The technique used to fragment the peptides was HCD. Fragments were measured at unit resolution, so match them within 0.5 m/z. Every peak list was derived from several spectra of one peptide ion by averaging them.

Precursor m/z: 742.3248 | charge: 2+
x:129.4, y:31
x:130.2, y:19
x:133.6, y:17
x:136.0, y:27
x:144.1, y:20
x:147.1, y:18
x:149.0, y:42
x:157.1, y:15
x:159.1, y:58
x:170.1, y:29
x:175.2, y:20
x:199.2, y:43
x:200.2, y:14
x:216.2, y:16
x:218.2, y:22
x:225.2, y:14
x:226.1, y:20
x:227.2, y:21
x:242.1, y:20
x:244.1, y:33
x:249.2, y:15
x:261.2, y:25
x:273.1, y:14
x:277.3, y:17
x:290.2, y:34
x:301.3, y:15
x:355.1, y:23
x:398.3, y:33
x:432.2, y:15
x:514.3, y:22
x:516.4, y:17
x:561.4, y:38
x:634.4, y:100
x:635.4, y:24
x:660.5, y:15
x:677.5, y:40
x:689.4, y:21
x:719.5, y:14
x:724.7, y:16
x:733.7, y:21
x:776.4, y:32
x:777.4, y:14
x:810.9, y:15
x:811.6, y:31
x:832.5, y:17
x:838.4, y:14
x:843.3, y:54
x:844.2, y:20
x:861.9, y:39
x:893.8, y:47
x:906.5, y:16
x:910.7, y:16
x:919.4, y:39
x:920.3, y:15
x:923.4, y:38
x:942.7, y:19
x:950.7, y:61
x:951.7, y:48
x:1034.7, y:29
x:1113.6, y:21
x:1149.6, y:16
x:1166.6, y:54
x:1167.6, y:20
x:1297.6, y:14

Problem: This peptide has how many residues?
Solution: Residues: 11.

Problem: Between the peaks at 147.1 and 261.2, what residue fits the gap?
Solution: The residue mass of asparagine (N) is 114.0, which matches the gap of 114.1.

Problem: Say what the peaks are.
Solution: y1+ 147.1; y2+ 261.2; y3+ 398.3; y4+ 561.4; y5+ 689.4; y6+ 776.4; y9+ 1166.6; y10+ 1297.6; b3+ 432.2; y9-NH3+ 1149.6; a2+ 290.2; y7-NH3+ or b7-NH3+ 906.5; y7+ or b7+ 923.4; immonium Y 136.0; y9+ M+1 1167.6

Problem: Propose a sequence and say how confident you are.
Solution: WMNEFSQYHNK
Conf.: 0.99

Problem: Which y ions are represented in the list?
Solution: y1, y2, y3, y4, y5, y6, y9 and y10.

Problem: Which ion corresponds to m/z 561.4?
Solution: The ion observed at m/z 561.4 is y4+. It represents the last 4 residues (YHNK), charge 1+.

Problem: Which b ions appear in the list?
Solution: b3.